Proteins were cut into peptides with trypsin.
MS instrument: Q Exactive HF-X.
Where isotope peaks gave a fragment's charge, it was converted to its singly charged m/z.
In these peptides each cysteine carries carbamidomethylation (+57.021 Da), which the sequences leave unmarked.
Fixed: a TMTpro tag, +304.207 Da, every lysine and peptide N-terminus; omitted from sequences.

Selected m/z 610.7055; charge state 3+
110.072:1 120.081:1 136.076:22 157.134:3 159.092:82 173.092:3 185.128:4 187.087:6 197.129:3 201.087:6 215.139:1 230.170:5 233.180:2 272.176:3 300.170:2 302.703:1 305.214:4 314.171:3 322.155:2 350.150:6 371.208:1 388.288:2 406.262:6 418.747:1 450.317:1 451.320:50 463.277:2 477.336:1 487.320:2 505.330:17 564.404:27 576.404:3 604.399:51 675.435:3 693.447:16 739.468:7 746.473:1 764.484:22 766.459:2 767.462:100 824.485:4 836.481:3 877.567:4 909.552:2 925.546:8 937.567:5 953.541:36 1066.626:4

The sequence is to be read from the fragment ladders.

In neutral form, the 3+ precursor at m/z 610.7055 has a mass of 1829.095 Da.

y-ion ladder, read starting at the C-terminus, from H2O plus a proton (19.018):
y1 451.320: +432.302 = K(+304.21)
y2 564.404: +113.084 = L/I
y3 693.447: +129.043 = E
y4 764.484: +71.037 = A
y5 877.567: +113.083 = L/I
What is left from the last y ion to MH+: 952.53 = an unread stretch

b fragments, read from the N-terminus, starting with one proton (1.007):
b1 406.262: +405.255 = T with the terminal +304.21
b2 505.330: +99.068 = V
b3 604.399: +99.069 = V
b4 767.462: +163.063 = Y
b5 953.541: +186.079 = W
b6 1066.626: +113.085 = L/I

Sequence matched: TVVYWLAELK (theoretical mass 1829.095 Da). The ladders do not distinguish L from I.

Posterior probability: 0.99
Assigned peaks: 451.320: y1; 564.404: y2; 693.447: y3; 764.484: y4; 877.567: y5; 406.262: b1; 505.330: b2; 604.399: b3; 767.462: b4; 953.541: b5; 1066.626: b6; 675.435: y3-H2O; 746.473: y4-H2O; 487.320: b2-H2O; 477.336: a2; 576.404: a3; 739.468: a4; 925.546: a5; 157.134: internal LA-CO; 173.092: internal AE-CO; 185.128: internal LA; 201.087: internal AE; 272.176: internal WL-CO; 300.170: internal WL; 314.171: internal LAE; 322.155: internal YW-CO; 350.150: internal YW; 371.208: internal WLA; 136.076: imm Y; 159.092: imm W; 305.214: cleaved tag